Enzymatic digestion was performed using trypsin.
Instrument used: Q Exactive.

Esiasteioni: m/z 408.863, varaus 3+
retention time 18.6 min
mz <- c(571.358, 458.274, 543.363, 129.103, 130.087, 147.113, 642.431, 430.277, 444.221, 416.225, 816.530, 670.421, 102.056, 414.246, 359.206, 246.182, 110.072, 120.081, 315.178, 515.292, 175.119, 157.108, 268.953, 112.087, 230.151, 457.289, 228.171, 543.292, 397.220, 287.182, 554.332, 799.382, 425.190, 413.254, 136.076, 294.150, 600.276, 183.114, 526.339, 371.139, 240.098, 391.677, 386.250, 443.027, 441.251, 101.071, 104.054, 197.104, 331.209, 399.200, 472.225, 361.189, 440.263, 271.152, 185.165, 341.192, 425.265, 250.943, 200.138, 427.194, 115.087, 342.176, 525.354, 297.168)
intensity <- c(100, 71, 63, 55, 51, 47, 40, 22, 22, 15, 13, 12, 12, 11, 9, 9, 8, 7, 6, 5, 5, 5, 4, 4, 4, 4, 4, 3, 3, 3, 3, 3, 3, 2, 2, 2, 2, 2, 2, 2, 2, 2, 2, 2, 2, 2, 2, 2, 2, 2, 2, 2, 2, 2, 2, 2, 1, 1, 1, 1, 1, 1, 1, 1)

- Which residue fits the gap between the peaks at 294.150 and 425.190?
  The gap equals 131.040 and corresponds to methionine (M), which has a residue mass of 131.040.

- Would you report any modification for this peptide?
  Yes, the peptide bears oxidation on M9.

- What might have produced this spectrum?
  RGTEVEQMM(+15.99)K
Match probability: 85%
Could also be: RGTEVEQM(+15.99)MK - 10%
The doubt is over which residue is modified.

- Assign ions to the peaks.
  immonium Q	101.07
immonium E	102.06
immonium M	104.05
immonium R-NH3	112.09
y1-H2O	129.10
y1-NH3	130.09
y1	147.11
b2-NH3	197.10
y2-CH4SO	230.15
a3	287.18
y2	294.15
b3-H2O	297.17
b3	315.18
a4	416.23
y3	425.19
b4-NH3	427.19
b4	444.22
b5	543.29

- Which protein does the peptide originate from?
  V-type ATP synthase alpha chain (atpA, A0AA87NS60, Treponema medium), residues 460 to 469 (not unique: other genes encoding it, 1).

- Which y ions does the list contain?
  y1, y2 and y3.

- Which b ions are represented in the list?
  b3, b4 and b5.

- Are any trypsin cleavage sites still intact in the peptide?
  Missed sites: 1, after R1.